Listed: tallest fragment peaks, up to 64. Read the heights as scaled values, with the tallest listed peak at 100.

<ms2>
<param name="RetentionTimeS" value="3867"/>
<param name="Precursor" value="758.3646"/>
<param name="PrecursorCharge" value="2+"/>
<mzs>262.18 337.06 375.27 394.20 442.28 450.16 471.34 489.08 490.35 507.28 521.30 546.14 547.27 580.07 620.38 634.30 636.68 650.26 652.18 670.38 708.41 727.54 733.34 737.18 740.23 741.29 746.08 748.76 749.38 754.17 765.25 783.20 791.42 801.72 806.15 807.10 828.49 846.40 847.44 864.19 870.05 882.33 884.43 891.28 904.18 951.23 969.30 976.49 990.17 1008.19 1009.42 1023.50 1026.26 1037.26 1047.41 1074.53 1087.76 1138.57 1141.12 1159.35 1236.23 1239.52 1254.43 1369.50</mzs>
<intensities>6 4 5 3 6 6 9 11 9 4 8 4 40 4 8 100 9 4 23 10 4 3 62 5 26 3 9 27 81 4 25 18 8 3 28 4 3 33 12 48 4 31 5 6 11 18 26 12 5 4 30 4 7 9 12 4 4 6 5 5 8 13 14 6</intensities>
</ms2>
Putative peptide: EFTEYIVSGDLDK
Estimated probability: 0.99
Modifications: none
Calculated mass: 1514.7141 Da
Mass error: +0.4 ppm
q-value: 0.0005
Observed mass: 1514.715 Da
Order not shown by the fragments: E1-F2, D12-K13
Identified fragments: {"262.18": "y2", "375.27": "y3", "489.08": "b4-18", "490.35": "y4", "507.28": "b4", "547.27": "y5", "620.38": "y11^2+", "634.30": "y6", "652.18": "b5-18", "670.38": "b5", "733.34": "y7", "749.38": "precursor-18^2+", "765.25": "b6-18", "783.20": "b6", "828.49": "y8-18", "846.40": "y8", "847.44": "y8 iso1", "864.19": "b7-18", "882.33": "b7", "951.23": "b8-18", "969.30": "b8", "1009.42": "y9", "1026.26": "b9", "1138.57": "y10", "1239.52": "y11", "1254.43": "b11"}

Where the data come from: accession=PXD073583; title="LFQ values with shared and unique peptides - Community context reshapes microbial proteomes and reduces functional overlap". Cleavage enzyme: trypsin. Fragmentation = CID. Fragments were measured at unit resolution, so match them within 0.5 m/z.